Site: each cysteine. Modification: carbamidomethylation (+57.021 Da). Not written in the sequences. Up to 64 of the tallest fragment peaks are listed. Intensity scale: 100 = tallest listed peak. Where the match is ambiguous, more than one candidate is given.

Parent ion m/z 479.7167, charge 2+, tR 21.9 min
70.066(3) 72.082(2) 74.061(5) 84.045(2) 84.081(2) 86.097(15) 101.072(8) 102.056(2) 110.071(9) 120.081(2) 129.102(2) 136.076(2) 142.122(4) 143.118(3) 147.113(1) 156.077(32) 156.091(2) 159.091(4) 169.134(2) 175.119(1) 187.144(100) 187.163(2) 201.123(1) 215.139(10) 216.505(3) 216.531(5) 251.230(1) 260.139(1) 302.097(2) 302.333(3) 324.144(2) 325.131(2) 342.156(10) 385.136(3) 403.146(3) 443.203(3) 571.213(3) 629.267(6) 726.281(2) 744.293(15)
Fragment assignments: 187.144 a2 | 156.077 y1 | 744.293 y6 | 86.097 immonium L/I | 342.156 y2 | 215.139 b2 | 110.071 immonium H | 629.267 y5 | 74.061 a1 | 159.091 immonium W | 403.146 internal DGET | 443.203 y3 | 726.281 y6-H2O | 302.097 internal DGE | 84.045 immonium E-H2O | 324.144 y2-H2O | 102.056 immonium E
First choice: TIDGETWH
Probability: 0.99
Mods: none; Formula: C42H59N11O15; Precursor mass error: -0.4 ppm; Backbone bonds with an ion: 5 of 7; Protein: Protein Translation Elongation Factor 1B subunitbeta (EF-1Bb)/1-gamma (QR46_0983, A0A132NY55); Position in protein: 394-401; Species: Giardia duodenalis; Observed mass: 957.419 Da

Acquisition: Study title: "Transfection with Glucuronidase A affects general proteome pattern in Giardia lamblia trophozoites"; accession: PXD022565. Taxonomy: Giardia duodenalis assemblage B. The sample: strain: WBC6; material: trophozoites; genotype: wild type (untransfected); medium: modified TYI-S-33. Proteolysis was carried out with trypsin. Recorded with HCD fragmentation (instrument: Q Exactive HF).